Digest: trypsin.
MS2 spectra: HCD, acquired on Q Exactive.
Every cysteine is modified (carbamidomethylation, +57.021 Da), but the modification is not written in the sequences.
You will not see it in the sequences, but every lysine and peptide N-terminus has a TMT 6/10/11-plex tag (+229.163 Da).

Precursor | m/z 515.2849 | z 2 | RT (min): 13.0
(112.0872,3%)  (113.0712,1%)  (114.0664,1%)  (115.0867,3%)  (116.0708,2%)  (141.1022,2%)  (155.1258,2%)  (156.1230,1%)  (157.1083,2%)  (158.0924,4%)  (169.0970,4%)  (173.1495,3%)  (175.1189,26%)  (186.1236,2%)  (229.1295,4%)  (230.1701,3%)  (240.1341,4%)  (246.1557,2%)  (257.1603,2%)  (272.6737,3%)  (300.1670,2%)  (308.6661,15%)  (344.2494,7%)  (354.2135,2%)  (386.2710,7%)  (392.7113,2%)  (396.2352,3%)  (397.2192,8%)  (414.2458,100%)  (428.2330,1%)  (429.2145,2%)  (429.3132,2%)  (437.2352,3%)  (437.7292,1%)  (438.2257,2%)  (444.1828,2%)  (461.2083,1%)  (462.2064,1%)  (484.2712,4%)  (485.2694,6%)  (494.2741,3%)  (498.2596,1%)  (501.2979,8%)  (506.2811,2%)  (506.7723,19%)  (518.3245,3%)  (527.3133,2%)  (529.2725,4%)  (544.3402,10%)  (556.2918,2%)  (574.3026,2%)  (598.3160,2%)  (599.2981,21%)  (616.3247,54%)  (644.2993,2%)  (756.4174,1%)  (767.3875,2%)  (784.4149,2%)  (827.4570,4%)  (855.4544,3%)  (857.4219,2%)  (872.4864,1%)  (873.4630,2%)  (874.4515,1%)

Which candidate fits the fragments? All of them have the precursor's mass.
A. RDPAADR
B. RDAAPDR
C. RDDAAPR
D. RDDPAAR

D
Count of matched b and y ions: 7 for A, 7 for B, 9 for C and 12 for D.

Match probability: 0.98
What each peak is:
m/z 175.12: y1
m/z 246.16: y2
m/z 414.25: y4
m/z 529.27: y5
m/z 644.30: y6
m/z 386.27: b1
m/z 501.30: b2
m/z 616.32: b3
m/z 784.41: b5
m/z 392.71: b5²⁺
m/z 855.45: b6
m/z 428.23: b6²⁺
m/z 157.11: y1-H2O
m/z 158.09: y1-NH3
m/z 229.13: y2-NH3
m/z 300.17: y3-NH3
m/z 396.24: y4-H2O
m/z 397.22: y4-NH3
m/z 484.27: b2-NH3
m/z 598.32: b3-H2O
m/z 599.30: b3-NH3
m/z 767.39: b5-NH3
m/z 756.42: a5
m/z 827.46: a6
m/z 506.28: precursor-H2O²⁺
m/z 506.77: precursor-NH3²⁺
m/z 141.10: internal PA-CO
m/z 169.10: internal PA
m/z 240.13: internal PAA
m/z 112.09: imm R-NH3
m/z 230.17: cleaved tag